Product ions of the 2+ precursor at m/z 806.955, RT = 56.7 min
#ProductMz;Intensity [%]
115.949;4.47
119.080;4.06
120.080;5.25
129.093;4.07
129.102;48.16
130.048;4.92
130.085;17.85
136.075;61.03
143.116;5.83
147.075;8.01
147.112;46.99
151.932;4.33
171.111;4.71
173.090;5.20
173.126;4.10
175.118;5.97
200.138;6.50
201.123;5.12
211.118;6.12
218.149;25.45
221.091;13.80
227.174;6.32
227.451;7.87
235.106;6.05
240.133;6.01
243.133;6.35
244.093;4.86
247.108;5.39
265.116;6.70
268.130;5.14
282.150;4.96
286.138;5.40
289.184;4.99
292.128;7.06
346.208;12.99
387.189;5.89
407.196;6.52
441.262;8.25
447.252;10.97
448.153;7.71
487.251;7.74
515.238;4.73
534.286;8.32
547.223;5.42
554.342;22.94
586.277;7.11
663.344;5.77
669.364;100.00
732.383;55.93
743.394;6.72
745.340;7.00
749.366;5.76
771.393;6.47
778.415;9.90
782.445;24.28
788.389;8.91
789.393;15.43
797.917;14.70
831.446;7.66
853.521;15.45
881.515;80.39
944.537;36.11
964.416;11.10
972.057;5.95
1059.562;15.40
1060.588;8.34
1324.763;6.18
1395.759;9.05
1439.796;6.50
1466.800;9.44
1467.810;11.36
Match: ARAAAIN(deam)LVPTSTGAAK [70%] or ARAAALN(deam)IVPTSTGAAK [25%]
Assignments (first sequence): 147.112 is y1, 218.149 is y2, 289.184 is y3, 346.208 is y4, 447.252 is y5, 534.286 is y6, 732.383 is y8, 831.446 is y9, 944.537 is y10, 1059.562 is y11, 441.262 is b5, 554.342 is b6, 669.364 is b7, 782.445 is b8, 881.515 is b9, 1395.759 is b15, 1466.800 is b16, 129.102 is y1-H2O, 130.085 is y1-NH3, 200.138 is y2-H2O, 201.123 is y2-NH3, 211.118 is b2-NH3, 282.150 is b3-NH3, 853.521 is a9, 268.130 is internal PTS-H2O, 286.138 is internal PTS, 1467.810 is b16 isotope

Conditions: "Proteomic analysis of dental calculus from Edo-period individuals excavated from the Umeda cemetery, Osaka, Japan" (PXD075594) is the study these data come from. Enzyme: trypsin. Spectra from Q Exactive Plus, fragmentation method HCD.